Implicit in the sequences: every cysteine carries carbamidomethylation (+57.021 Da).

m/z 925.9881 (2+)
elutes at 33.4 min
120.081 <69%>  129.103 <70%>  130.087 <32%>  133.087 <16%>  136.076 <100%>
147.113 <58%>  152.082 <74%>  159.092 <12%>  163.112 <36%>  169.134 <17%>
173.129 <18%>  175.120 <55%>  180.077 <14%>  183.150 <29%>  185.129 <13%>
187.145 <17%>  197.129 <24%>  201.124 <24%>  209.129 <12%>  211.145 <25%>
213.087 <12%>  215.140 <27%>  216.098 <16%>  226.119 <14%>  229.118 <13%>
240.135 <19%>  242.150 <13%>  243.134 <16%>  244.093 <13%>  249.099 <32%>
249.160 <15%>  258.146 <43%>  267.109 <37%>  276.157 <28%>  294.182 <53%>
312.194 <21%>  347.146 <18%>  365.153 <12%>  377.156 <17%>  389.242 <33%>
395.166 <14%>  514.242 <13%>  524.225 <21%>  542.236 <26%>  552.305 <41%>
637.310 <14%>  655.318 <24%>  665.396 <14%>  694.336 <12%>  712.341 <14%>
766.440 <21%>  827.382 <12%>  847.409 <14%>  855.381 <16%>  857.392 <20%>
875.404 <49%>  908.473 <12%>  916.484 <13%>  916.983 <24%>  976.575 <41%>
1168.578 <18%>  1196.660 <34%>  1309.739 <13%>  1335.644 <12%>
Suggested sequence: (+42.01)-HSQFIGYPITLYLEK (tentative, 40%); else (+42.01)-HSQFLGYPITLYLEK (tentative, 40%)
Explained peaks (top candidate): Y immonium at 136.076 | a1 at 152.082 | y1-H2O at 129.103 | F immonium at 120.081 | y1 at 147.113 | internal PIT-H2O at 294.182 | b7 at 875.404 | y2-H2O at 258.146 | y8 at 976.575 | y4 at 552.305 | b2 at 267.109 | y10 at 1196.660 | y3 at 389.242 | b2-H2O at 249.099 | y1-NH3 at 130.087 | internal PI-CO at 183.150 | y2 at 276.157 | internal IT at 215.140 | b4 at 542.236 | internal PI at 211.145 | b5 at 655.318 | internal IT-H2O at 197.129 | p-H2O++ at 916.983 | y6 at 766.440 | b4-H2O at 524.225 | internal PIT at 312.194 | b7-H2O at 857.392 | b10-H2O at 1168.578 | b3-H2O at 377.156 | internal IT-CO at 187.145 | internal LE at 243.134 | internal SQ at 216.098 | b6 at 712.341 | b5-H2O at 637.310 | b1 at 180.077 | y5 at 665.396 | a7 at 847.409 | b3 at 395.166 | y11 at 1309.739 | a4 at 514.242 | b6-H2O at 694.336

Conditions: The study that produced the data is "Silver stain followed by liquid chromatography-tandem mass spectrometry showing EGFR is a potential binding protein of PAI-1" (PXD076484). The sample analysed here came from Homo sapiens. Proteins were cut into peptides with trypsin. Spectra were recorded on Q Exactive Plus using HCD fragmentation.